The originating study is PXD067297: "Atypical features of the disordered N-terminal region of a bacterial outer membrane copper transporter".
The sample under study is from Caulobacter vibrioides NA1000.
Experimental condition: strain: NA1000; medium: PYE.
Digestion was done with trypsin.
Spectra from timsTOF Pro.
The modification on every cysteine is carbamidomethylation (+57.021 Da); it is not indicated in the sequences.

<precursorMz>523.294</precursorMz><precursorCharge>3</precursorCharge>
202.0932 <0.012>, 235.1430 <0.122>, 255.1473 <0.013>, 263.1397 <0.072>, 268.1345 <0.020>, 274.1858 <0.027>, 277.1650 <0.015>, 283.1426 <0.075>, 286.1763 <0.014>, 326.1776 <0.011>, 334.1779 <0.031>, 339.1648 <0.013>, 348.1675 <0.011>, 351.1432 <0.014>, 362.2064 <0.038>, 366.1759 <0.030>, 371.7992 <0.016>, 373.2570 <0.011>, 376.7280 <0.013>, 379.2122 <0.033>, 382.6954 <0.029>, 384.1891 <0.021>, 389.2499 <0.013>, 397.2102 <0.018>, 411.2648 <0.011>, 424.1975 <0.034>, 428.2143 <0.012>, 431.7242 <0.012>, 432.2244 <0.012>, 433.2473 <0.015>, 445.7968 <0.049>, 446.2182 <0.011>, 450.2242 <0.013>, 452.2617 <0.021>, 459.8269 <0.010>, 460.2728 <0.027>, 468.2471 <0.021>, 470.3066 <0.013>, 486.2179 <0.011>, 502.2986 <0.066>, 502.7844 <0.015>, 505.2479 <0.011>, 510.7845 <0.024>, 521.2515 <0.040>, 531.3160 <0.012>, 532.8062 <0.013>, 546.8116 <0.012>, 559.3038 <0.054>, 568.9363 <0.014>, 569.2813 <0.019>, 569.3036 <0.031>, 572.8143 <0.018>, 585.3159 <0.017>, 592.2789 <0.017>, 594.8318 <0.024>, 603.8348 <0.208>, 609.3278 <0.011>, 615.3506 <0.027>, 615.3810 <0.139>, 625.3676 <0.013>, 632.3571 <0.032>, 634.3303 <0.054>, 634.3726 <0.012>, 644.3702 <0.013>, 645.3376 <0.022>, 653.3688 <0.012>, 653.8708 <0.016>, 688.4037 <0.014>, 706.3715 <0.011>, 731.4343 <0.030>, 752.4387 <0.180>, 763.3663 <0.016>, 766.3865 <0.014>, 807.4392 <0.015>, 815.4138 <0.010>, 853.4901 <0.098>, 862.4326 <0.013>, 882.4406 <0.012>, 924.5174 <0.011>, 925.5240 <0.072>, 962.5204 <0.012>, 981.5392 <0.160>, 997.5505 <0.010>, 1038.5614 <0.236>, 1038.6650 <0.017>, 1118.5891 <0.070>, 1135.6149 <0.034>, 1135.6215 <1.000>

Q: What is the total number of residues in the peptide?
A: Residues: 15.

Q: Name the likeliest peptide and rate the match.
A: VYVAPGGATHLEVVR
Conf.: almost certain, 99%

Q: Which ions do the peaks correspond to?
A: y(2)+ (274.19) | y(3)+ (373.26) | y(4)+ (502.30) | y(5)+ (615.38) | y(6)+ (752.44) | y(6)++ (376.73) | y(7)+ (853.49) | y(8)+ (924.52) | y(9)+ (981.54) | y(10)+ (1038.56) | y(11)+ (1135.62) | y(12)++ (603.83) | y(13)++ (653.37) | b(2)+ (263.14) | b(3)+ (362.21) | b(4)+ (433.25) | y(10)-H2O++ (510.78) | y(11)-NH3+ (1118.59) | y(11)-H2O++ (559.30) | y(12)-H2O++ (594.83) | y(13)-H2O++ (644.37) | b(6)-H2O+ (569.30) | b(10)-H2O++ (468.25) | a(2)+ (235.14) | int. APGG (283.14) | int. YVA (334.18) | int. PGGAT (384.19) | y(13)++ M+1 (653.87)

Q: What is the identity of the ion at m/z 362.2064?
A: m/z 362.2064, ion b(3)+, the first 3 residues (VYV), charge 1+.

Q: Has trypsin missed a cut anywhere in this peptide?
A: None present.

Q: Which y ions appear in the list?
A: y2, y3, y4, y5, y6, y7, y8, y9, y10, y11, y12 and y13.

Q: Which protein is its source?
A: Protein-glutamate methylesterase/protein-glutamine glutaminase 1 (cheB1, O87717), residues 224 to 238.